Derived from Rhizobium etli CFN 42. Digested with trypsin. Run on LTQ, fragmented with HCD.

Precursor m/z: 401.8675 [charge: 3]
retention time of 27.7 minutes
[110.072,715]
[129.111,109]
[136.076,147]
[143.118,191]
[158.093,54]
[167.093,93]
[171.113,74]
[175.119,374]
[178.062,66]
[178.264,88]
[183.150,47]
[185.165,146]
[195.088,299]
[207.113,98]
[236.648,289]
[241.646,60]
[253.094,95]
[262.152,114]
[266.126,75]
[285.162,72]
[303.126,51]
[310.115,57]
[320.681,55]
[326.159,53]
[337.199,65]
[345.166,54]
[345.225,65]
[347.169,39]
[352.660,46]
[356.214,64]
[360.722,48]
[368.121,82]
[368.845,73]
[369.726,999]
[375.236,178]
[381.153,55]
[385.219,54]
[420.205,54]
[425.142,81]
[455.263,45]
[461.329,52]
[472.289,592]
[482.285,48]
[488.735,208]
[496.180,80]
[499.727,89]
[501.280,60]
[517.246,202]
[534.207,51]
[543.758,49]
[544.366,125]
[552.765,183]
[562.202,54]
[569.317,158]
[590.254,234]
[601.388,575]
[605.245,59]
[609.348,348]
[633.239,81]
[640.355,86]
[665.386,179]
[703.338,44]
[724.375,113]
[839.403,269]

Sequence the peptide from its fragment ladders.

For the precursor at m/z 401.8675 in charge state 3+, the neutral mass is 1202.581 Da.

The y series goes from the C-terminus, and its starting value is water plus a proton (19.018):
y1 175.119: +156.101 = R
y2 262.152: +87.033 = S
y3 375.236: +113.084 = L/I
y4 472.289: +97.053 = P
y5 609.348: +137.059 = H
y6 724.375: +115.027 = D
y7 839.403: +115.028 = D
The whole peptide (MH+) lies 364.18 above the last y ion, matching residues not identified by this step

The steps fix [gap 364.18]DDHPLSR, where a mass stands for residues that they leave open. Mass does not tell L from I, so L stands for either.

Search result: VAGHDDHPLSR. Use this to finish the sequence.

The gap of 364.18 is VAGH, calculated 364.186.
Its calculated mass is 1202.579 Da, and the precursor gives 1202.581.

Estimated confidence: 0.99
Assignments:
* 110.072 = H immonium
* 143.118 = a2
* 158.093 = y1-NH3
* 167.093 = internal-GH-CO
* 171.113 = b2
* 175.119 = y1
* 195.088 = internal-GH
* 236.648 = y4^2
* 253.094 = internal-HD
* 262.152 = y2
* 266.126 = internal-AGH
* 310.115 = internal-GHD
* 326.159 = y8^3
* 345.166 = y9^3
* 368.121 = internal-HDD
* 368.845 = y10^3
* 375.236 = y3
* 381.153 = internal-AGHD
* 420.205 = y7^2
* 425.142 = internal-GHDD
* 455.263 = y4-NH3
* 472.289 = y4
* 488.735 = y8^2
* 517.246 = y9^2
* 543.758 = y10-H2O^2
* 552.765 = y10^2
* 609.348 = y5
* 724.375 = y6
* 839.403 = y7